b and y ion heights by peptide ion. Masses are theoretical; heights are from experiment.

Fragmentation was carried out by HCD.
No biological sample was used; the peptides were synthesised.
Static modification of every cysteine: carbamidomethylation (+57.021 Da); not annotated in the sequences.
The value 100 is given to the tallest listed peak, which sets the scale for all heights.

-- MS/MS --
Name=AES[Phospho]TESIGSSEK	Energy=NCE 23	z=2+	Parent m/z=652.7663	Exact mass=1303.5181
mass  Intensity  Annotation
147.113  10  y_1
201.087  48  b_2
276.155  9  y_2
363.187  13  y_3
368.085  12  b_3
450.219  18  y_4
507.241  100  y_5
598.176  25  b_5
620.325  28  y_6
707.357  77  y_7
836.400  40  y_8
937.447  30  y_9
1104.446  72  y_10

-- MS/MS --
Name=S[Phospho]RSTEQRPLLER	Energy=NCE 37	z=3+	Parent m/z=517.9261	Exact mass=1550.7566
mass  Intensity  Annotation
175.119  55  y_1
304.162  4  y_2
314.195  14  y_5++
392.245  3  y_6++
417.246  16  y_3
456.275  98  y_7++
520.796  8  y_8++
530.330  13  y_4
571.320  17  y_9++
614.836  52  y_10++
627.382  100  y_5
641.229  1  b_5
689.330  4  b_11++

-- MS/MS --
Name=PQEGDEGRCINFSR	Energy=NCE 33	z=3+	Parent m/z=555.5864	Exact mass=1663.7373
mass  Intensity  Annotation
175.119  8  y_1
226.119  25  b_2
262.151  2  y_2
355.161  5  b_3
409.219  3  y_3
505.253  23  y_8++
523.262  8  y_4
527.210  4  b_5
569.775  52  y_9++
627.288  4  y_10++
628.770  1  b_11++
636.346  3  y_5
655.799  38  y_11++
720.320  100  y_12++
784.350  73  y_13++
796.377  5  y_6